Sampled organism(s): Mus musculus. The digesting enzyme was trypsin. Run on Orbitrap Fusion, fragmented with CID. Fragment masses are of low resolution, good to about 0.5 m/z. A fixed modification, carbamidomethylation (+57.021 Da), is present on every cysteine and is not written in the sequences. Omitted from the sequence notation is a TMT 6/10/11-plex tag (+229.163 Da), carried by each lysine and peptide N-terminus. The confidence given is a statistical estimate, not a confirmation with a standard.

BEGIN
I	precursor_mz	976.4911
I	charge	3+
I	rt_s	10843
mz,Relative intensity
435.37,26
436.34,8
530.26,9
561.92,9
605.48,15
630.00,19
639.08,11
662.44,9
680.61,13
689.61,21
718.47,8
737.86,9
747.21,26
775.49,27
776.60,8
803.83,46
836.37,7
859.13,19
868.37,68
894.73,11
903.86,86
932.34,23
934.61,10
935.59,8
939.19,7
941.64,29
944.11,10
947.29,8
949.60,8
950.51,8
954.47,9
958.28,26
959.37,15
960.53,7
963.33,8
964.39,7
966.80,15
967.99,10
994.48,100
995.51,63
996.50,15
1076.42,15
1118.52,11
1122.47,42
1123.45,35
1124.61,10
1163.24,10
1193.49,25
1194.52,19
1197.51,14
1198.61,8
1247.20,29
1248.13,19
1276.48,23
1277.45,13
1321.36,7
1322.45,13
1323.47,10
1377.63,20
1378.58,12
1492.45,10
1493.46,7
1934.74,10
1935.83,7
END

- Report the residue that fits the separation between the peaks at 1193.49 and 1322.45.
  Gap: 128.96 | Match: glutamate (E) | Residue mass: 129.04

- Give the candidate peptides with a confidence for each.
  #1 GM[Oxidation]LDIGDESLTDLEAQPYEAVFLR [very strong]

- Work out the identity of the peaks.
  [(994.48, "y8"), (903.86, "b15 2+"), (868.37, "b14 2+"), (995.51, "y8 13C"), (803.83, "b13 2+"), (1122.47, "y9"), (1123.45, "y9 13C"), (1247.20, "b21 2+"), (775.49, "b5"), (435.37, "y3"), (1193.49, "y10"), (1276.48, "b10"), (1377.63, "b11"), (859.13, "b14-H2O 2+"), (1194.52, "y10 13C"), (1076.42, "b8"), (605.48, "y5"), (1197.51, "b20 2+"), (1277.45, "b10 13C"), (1322.45, "y11"), (1378.58, "b11 13C"), (1492.45, "b12"), (1323.47, "y11 13C"), (561.92, "y9 2+"), (737.86, "b12-H2O 2+"), (718.47, "y12 2+"), (947.29, "b7"), (776.60, "b5 13C"), (436.34, "y3 13C"), (1493.46, "b12 13C"), (1321.36, "y23 2+")]

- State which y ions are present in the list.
  y3, y5, y8, y9, y10, y11, y12 and y23.

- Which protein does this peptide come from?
  Endoplasmic reticulum protein SC65 (P3h4, Q8K2B0), residues 193 to 216.

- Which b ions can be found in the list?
  b5, b7, b8, b10, b11, b12, b13, b14, b15, b20 and b21.

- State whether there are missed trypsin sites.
  No missed cleavages.